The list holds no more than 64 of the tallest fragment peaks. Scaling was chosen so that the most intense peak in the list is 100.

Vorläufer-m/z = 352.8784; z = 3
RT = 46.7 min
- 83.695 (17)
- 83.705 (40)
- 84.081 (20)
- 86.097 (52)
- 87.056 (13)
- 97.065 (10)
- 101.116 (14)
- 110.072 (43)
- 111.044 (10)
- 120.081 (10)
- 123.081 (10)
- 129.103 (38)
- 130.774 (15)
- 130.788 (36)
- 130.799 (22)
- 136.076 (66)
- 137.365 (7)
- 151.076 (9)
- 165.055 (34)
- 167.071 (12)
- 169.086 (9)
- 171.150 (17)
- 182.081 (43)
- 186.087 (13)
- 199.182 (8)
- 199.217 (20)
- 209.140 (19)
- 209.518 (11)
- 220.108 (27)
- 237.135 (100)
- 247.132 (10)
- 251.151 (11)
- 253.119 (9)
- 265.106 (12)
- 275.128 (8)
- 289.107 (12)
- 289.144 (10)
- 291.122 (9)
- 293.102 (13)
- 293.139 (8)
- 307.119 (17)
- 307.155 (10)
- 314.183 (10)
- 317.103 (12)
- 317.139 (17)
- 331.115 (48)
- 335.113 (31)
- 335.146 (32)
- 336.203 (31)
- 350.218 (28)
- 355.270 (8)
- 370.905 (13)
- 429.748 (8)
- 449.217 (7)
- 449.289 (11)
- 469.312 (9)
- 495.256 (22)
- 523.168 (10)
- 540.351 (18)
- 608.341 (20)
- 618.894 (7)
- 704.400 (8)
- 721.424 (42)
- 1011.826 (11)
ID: VVHLIKNAY, very strong
Monoisotopic mass: 1055.6128 Da
Error: +0.6 ppm
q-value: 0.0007
Species: Homo sapiens
Precursor neutral mass: 1055.613 Da
Residues the ladder does not order: K6-N7
Identified fragments: 84.081 -> immonium K-NH3; 86.097 -> immonium L/I; 87.056 -> immonium N; 110.072 -> immonium H; 136.076 -> immonium Y; 171.150 -> a2; 182.081 -> y1; 253.119 -> y2; 314.183 -> int KNA; 336.203 -> b3; 350.218 -> int VHL; 355.270 -> int LIK; 429.748 -> y7 2+; 449.289 -> b4; 469.312 -> int LIKN; 495.256 -> y4; 608.341 -> y5; 704.400 -> y6-NH3; 721.424 -> y6

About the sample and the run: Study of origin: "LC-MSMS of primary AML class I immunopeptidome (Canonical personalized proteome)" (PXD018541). Sample: Homo sapiens. Sample conditions: material: leukemic blasts; clinical group: acute myeloid leukemia; extract: MHC class I peptides. The peptides went into the measurement without being digested by a protease. The mass spectrometer was Q Exactive HF.